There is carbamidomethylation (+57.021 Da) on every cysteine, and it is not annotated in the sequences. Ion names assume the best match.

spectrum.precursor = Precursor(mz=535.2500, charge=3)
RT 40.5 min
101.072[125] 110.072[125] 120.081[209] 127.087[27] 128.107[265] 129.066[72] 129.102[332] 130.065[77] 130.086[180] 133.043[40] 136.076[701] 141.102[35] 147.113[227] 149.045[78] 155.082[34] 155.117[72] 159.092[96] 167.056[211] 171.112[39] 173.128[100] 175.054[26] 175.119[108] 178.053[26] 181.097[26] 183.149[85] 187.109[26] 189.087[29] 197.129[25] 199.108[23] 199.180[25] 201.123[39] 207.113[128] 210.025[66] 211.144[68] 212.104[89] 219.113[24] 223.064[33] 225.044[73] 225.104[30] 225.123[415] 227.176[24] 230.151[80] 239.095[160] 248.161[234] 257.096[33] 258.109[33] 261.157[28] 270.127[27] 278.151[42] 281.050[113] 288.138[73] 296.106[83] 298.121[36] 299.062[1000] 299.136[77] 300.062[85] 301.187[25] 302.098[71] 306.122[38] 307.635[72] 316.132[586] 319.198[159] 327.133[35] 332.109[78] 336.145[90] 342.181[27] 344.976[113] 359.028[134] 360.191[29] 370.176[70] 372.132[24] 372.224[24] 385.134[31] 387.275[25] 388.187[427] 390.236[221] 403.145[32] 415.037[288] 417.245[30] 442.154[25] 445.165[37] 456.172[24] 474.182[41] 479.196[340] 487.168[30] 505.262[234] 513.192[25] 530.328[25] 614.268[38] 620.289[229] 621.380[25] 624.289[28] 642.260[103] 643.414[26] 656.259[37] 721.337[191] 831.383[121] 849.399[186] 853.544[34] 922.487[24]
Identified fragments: 128.107 is a1, 129.102 is y1-H2O, 130.086 is y1-NH3, 133.043 is immonium C(cam), 136.076 is immonium Y, 147.113 is y1, 187.109 is y4-NH3²⁺, 230.151 is y2-H2O, 248.161 is y2, 258.109 is DAA internal, 288.138 is a2, 298.121 is b2-H2O, 301.187 is y3-H2O, 302.098 is DDA internal, 316.132 is b2, 319.198 is y3, 332.109 is TDD internal, 372.224 is y4-H2O, 390.236 is y4, 403.145 is ATDD internal, 479.196 is b3, 487.168 is CYY internal, 505.262 is y5, 614.268 is a4, 620.289 is y6, 642.260 is b4, 721.337 is y7, 831.383 is y9-H2O, 849.399 is y9
Plausible peptides:
* [+42.0106]-LCYYIGATDDAATK, probability 0.99
Precursor error: +2.9 ppm
Bond coverage: 11 of 13
Source protein: Mesencephalic astrocyte-derived neurotrophic factor (MANF, P55145)
Organism: Homo sapiens
Order not shown by the fragments: L1-C2, G6-A7

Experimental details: The sample analysed here came from Homo sapiens. Conditions of this sample: material: ejaculated spermatozoa. The protease here was trypsin. Fragmentation type: HCD.